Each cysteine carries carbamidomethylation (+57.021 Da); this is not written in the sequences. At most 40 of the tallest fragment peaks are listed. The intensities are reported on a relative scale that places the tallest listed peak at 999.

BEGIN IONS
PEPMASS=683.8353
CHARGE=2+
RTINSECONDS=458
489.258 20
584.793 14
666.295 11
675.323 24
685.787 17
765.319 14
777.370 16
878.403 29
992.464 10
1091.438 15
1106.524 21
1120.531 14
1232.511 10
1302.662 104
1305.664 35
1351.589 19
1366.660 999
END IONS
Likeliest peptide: SRDM(+15.99)TTGIVENK
Conf.: 0.90
PTMs: oxidation on M4; Molecular formula: C54H95N17O22S; Theoretical neutral mass: 1365.6558 Da; Precursor mass error: +0.2 ppm; Bonds covered: 3 of 11; Protein: Guanine nucleotide-binding protein G(z) subunit alpha (Gnaz, O70443); Taxon: Mus musculus; Measured neutral mass: 1365.656 Da; Residues the ladder does not order: S1-G7, V9-E10, N11-K12
Interpreted peaks: 489.258 = y4; 765.319 = b7; 878.403 = b8; 1106.524 = b10; 675.323 = parent-NH3++; 1366.660 = parent

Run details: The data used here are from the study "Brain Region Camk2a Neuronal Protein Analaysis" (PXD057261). Source organism: Mus musculus. Camk2a+ excitatory neurons in mice were labelled in vivo with a cell-type-specific BONCAT tool (mutant PheRS expressed under Camk2a-Cre), brain regions were dissected, and labelled nascent proteins were enriched and analysed by LC-MS. These runs compare cortex from a BONCAT transgenic mouse with a wild-type background control to identify labelled neuronal proteins. Conditions of this sample: extract: BONCAT-labelled protein enrichment (DBCO beads). The peptides come from proteins digested with trypsin. Run on timsTOF Pro.